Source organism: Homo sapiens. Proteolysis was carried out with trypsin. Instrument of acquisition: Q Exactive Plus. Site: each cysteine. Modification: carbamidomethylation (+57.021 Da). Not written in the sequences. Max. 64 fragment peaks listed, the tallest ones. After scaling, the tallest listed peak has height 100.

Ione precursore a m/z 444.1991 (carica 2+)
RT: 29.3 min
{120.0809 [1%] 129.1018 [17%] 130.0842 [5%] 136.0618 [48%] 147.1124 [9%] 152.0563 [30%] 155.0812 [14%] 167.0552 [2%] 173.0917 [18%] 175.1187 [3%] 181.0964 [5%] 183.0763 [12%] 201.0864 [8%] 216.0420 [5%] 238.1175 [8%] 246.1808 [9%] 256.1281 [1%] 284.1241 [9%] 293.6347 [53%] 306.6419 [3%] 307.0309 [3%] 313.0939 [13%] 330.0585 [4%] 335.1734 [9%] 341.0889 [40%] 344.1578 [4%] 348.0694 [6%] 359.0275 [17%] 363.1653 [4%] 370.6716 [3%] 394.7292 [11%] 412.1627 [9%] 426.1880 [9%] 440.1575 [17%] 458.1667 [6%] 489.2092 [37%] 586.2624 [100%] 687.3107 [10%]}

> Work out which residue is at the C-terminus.
Lysine, i.e. K.

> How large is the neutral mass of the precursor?
886.384 Da, which is the difference m/z − 1.00728 multiplied by 2.

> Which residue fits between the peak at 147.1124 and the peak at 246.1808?
The step is 99.0684; valine (V) has residue mass 99.0684 and matches it.

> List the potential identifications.
* EATPY(ph)VK: 0.99

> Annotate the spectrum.
147.1124 is y1 +K | 246.1808 is y2 +V | 489.2092 is y3 +Y(ph) | 586.2624 is y4 +P | 293.6347 is y4^2+ | 687.3107 is y5 +T | 344.1578 is y5^2+ | 201.0864 is b2 +EA | 129.1018 is y1-H2O | 130.0842 is y1-NH3 | 370.6716 is y6-H2O^2+ | 183.0763 is b2-H2O | 284.1241 is b3-H2O | 173.0917 is a2 | 313.0939 is int PY(ph)-CO | 341.0889 is int PY(ph) | 440.1575 is int PY(ph)V | 216.0420 is Imm-Y(ph)

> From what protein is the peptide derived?
Beta-1-syntrophin (SNTB1, Q13884), residues 196 to 202.

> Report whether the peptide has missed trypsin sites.
No, none.